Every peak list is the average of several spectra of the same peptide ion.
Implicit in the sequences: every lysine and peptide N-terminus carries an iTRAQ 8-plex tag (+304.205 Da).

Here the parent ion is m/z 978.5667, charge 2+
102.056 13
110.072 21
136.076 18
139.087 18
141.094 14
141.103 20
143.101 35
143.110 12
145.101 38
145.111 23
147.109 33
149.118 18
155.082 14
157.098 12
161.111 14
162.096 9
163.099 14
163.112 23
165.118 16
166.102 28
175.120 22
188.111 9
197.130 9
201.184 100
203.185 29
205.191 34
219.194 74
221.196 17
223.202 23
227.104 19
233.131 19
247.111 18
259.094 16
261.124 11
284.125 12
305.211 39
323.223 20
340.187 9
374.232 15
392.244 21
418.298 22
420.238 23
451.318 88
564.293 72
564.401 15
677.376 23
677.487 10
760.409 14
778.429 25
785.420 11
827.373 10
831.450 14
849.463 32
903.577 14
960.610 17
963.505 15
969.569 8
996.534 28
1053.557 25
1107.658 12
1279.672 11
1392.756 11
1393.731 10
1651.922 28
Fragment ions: 102.056 [E immonium]; 284.125 [GPE internal]; 305.211 [tag ion]; 340.187 [PEL internal]; 392.244 [b1]; 451.318 [y1]; 564.293 [b3]; 564.401 [y2]; 677.376 [b4]; 677.487 [y3]; 760.409 [b5-18]; 778.429 [b5]; 831.450 [b6-18]; 849.463 [b6]; 903.577 [y5]; 960.610 [y6]; 969.569 [precursor-18^2]; 996.534 [b7]; 1053.557 [b8]; 1107.658 [y7]; 1279.672 [b10]; 1392.756 [b11]
Matches:
#1 SGDLTAFGPELLK | 99%
PTMs: only the fixed ones
Formula: C75[13C]14H146N20[15N]2O26
Backbone bonds with an ion: 10 of 12

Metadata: The sample derives from Escherichia coli. Fragmentation = HCD.